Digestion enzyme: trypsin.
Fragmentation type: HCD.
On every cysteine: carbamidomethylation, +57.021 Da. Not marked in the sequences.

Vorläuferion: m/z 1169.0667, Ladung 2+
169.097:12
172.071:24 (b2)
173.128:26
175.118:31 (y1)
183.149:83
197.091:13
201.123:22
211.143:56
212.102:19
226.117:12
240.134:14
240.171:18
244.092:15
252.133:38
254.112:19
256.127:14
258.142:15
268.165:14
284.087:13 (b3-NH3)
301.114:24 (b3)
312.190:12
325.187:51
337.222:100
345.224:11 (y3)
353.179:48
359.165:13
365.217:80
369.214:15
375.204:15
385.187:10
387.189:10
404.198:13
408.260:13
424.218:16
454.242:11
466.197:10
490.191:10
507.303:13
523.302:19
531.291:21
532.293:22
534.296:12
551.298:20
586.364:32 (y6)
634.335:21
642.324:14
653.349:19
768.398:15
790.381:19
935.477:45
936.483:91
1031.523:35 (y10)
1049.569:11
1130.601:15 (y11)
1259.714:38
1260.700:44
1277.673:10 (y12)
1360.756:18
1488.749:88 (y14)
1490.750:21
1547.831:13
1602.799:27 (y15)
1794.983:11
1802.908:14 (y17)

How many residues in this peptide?
Length: 22 residues.

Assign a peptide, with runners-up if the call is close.
GNEYASLNPNFVGCVEGALGIR - very high

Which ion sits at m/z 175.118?
That peak, m/z 175.118, is y1: the last residue (R), charge 1+.